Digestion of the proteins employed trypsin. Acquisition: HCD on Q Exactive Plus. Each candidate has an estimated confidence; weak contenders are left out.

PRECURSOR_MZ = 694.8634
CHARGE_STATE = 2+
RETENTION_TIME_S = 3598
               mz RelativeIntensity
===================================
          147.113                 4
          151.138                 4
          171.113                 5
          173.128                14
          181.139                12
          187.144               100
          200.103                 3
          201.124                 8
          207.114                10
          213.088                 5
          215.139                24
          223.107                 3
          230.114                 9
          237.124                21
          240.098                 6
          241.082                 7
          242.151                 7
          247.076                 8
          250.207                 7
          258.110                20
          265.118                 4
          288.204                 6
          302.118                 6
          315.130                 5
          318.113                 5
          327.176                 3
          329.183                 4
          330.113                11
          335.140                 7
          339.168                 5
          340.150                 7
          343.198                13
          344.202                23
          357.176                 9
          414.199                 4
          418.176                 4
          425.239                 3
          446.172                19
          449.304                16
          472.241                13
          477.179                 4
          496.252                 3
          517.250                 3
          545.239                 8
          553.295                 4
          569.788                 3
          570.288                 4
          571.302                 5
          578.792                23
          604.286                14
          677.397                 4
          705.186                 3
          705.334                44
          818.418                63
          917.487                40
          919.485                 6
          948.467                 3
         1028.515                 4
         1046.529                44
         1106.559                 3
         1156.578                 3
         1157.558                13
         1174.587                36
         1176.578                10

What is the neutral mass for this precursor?
Neutral mass: 1387.712 Da; formula: (m/z − 1.00728) × 2.

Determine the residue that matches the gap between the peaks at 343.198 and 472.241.
Measured gap 129.043 versus residue mass 129.043: a match to glutamate (E).

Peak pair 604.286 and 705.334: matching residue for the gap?
It works out to 101.048, which fits threonine (T) (residue mass 101.048).

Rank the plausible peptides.
#1 TLQEVLTMEYR[+6.0201] 99%

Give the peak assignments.
181.14	y1
187.14	a2
215.14	b2
230.11	int. QE-CO
240.10	int. QE-H2O
242.15	int. LQ
258.11	int. QE
327.18	y2-NH3
339.17	int. QEV-H2O
343.20	b3
344.20	y2
357.18	int. QEV
472.24	b4
553.30	b5-H2O
578.79	y9-H2O²⁺
604.29	y4
705.33	y5
818.42	y6
917.49	y7
1046.53	y8
1156.58	y9-H2O
1157.56	y9-NH3
1174.59	y9